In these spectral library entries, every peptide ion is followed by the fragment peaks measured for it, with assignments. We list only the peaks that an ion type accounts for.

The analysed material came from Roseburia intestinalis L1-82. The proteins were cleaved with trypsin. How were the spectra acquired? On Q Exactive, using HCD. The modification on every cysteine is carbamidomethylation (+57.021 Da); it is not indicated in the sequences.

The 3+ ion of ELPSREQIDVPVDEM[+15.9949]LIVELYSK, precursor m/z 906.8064
- <197.1282, 266> <internal VP>
- <201.1232, 116> <internal ID-CO>
- <215.1388, 525> <a2>
- <216.1331, 53> <y2-H2O>
- <225.1230, 63> <b2-H2O>
- <229.1182, 145> <internal ID>
- <234.1447, 259> <y2>
- <243.1337, 160> <b2>
- <312.1551, 327> <internal DVP>
- <342.2019, 121> <internal IVE>
- <392.1116, 124> <internal DEM[+15.9949]>
- <397.2079, 253> <y3>
- <441.1979, 192> <internal PVDE>
- <505.1968, 58> <internal DEM[+15.9949]L>
- <510.2922, 189> <y4>
- <588.2330, 145> <internal PVDEM[+15.9949]>
- <639.3345, 169> <y5>
- <701.3157, 109> <internal PVDEM[+15.9949]L>
- <738.4022, 360> <y6>
- <776.4019, 240> <y13++>
- <822.4099, 76> <b7-H2O>
- <840.4195, 72> <b7>
- <851.4862, 235> <y7>
- <953.5082, 61> <b8>
- <964.5709, 172> <y8>
- <1047.6100, 55> <y9-CH4SO>
- <1050.5211, 211> <b9-H2O>
- <1068.5316, 1000> <b9>
- <1149.5884, 137> <b10-H2O>
- <1167.6002, 743> <b10>
- <1240.6490, 66> <y10>
- <1291.6776, 118> <y11-CH4SO>
- <1355.6757, 193> <y11>
- <1487.7979, 125> <y13-CH4SO>
- <1551.7975, 193> <y13>
Match probability: 99%

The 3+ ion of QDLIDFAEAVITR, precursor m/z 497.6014
- <120.0809, 1000> <imm F>
- <143.1178, 149> <internal AV-CO>
- <158.0921, 113> <y1-NH3>
- <171.1127, 85> <internal AV>
- <173.0918, 93> <internal AE-CO>
- <175.1188, 376> <y1>
- <185.1646, 60> <internal VI-CO>
- <191.1178, 41> <internal FA-CO>
- <199.1804, 128> <internal LI-CO>
- <201.0867, 232> <internal AE>
- <201.1232, 64> <internal DL-CO>
- <213.1595, 49> <internal VI>
- <215.1385, 49> <internal IT>
- <219.1126, 40> <internal FA>
- <226.0822, 66> <b2-H2O>
- <227.1753, 110> <internal LI>
- <229.1185, 102> <internal DL>
- <235.1070, 79> <internal DF-CO>
- <244.0926, 198> <b2>
- <244.6624, 45> <y4++>
- <259.1398, 238> <y2-NH3>
- <263.1023, 76> <internal DF>
- <272.1234, 43> <internal AEA>
- <276.1665, 396> <y2>
- <300.1549, 56> <internal EAV>
- <339.1659, 74> <b3-H2O>
- <340.1497, 68> <b3-NH3>
- <342.2024, 84> <internal DLI>
- <357.1762, 229> <b3>
- <372.2232, 62> <y3-NH3>
- <389.2502, 886> <y3>
- <453.2338, 73> <b4-NH3>
- <457.2280, 49> <internal DLID>
- <470.2617, 73> <b4>
- <488.3185, 559> <y4>
- <559.3560, 739> <y5>
- <567.2775, 167> <b5-H2O>
- <568.2586, 71> <b5-NH3>
- <585.2869, 185> <b5>
- <670.3862, 132> <y6-H2O>
- <688.3982, 407> <y6>
- <704.3584, 41> <a6>
- <714.3428, 61> <b6-H2O>
- <732.3544, 93> <b6>
- <759.4369, 106> <y7>
- <785.3837, 40> <b7-H2O>
- <803.3906, 65> <b7>
Match probability: 99%

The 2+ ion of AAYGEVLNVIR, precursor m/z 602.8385
- <84.0449, 68> <imm E-H2O>
- <86.0970, 411> <imm L/I>
- <87.0558, 23> <imm N>
- <102.0553, 80> <imm E>
- <115.0869, 147> <a2>
- <136.0757, 1000> <imm Y>
- <143.0816, 79> <b2>
- <175.1190, 146> <y1>
- <185.1650, 16> <internal VL-CO>
- <187.0712, 32> <internal GE>
- <193.0974, 29> <internal YG-CO>
- <200.1392, 22> <internal LN-CO>
- <207.1127, 49> <internal AY-CO>
- <213.1596, 17> <internal VL>
- <221.0920, 107> <internal YG>
- <228.1342, 30> <internal LN>
- <235.1077, 29> <internal AY>
- <271.1764, 24> <y2-NH3>
- <286.1389, 30> <internal GEV>
- <288.2029, 53> <y2>
- <327.2028, 20> <internal VLN>
- <350.1344, 94> <internal YGE>
- <387.2718, 21> <y3>
- <449.2030, 17> <internal YGEV>
- <501.3141, 124> <y4>
- <614.3985, 193> <y5>
- <713.4665, 169> <y6>
- <842.5085, 86> <y7>
- <881.5181, 17> <y8-H2O>
- <899.5304, 313> <y8>
- <1062.5946, 96> <y9>
Match probability: 99%

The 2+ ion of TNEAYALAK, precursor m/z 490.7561
- <74.0606, 274> <a1>
- <84.0449, 234> <imm E-H2O>
- <84.0813, 456> <imm K-NH3>
- <86.0969, 1000> <imm L/I>
- <87.0558, 22> <imm N>
- <102.0552, 123> <imm E>
- <129.1022, 450> <y1-H2O>
- <130.0862, 202> <y1-NH3>
- <136.0756, 165> <imm Y>
- <147.1127, 321> <y1>
- <199.0713, 33> <b2-NH3>
- <201.1230, 23> <y2-NH3>
- <216.0974, 166> <b2>
- <218.1499, 77> <y2>
- <328.1135, 65> <b3-NH3>
- <331.2330, 30> <y3>
- <402.2707, 59> <y4>
- <565.3335, 75> <y5>
- <636.3708, 90> <y6>
- <765.4096, 64> <y7>
Match probability: 99%

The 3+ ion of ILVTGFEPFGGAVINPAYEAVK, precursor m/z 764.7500
- <169.0970, 126> <internal PA>
- <183.1128, 95> <internal VT-H2O>
- <199.1804, 758> <a2>
- <200.1392, 274> <internal IN-CO>
- <201.1231, 200> <internal VT>
- <212.1028, 148> <internal NP>
- <227.1752, 995> <b2>
- <228.1341, 461> <internal IN>
- <235.1076, 93> <internal AY>
- <277.1183, 94> <internal FE>
- <283.1404, 95> <internal NPA>
- <285.1554, 94> <internal GGAV>
- <293.1132, 96> <internal YE>
- <302.1501, 117> <internal PFG>
- <306.1447, 96> <internal TGF>
- <317.2182, 188> <y3>
- <326.2440, 142> <b3>
- <332.1603, 144> <internal PAY>
- <359.1711, 111> <internal PFGG>
- <364.1498, 175> <internal AYE>
- <389.2104, 253> <y7++>
- <428.2507, 91> <y4-H2O>
- <430.2089, 254> <internal PFGGA>
- <435.1874, 194> <internal TGFE>
- <446.2608, 132> <y4>
- <461.2030, 211> <internal PAYE>
- <529.2764, 199> <internal PFGGAV>
- <532.2408, 274> <internal PAYEA>
- <609.3253, 197> <y5>
- <631.3085, 137> <internal PAYEAV>
- <680.3578, 142> <y6>
- <760.4258, 227> <b7>
- <777.4131, 1000> <y7>
- <891.4583, 650> <y8>
- <1004.5416, 481> <b9>
- <1103.6125, 165> <y10>
- <1118.5854, 142> <b11>
- <1189.6241, 187> <b12>
- <1288.6967, 205> <b13>
- <1532.8049, 108> <y15>
Match probability: 99%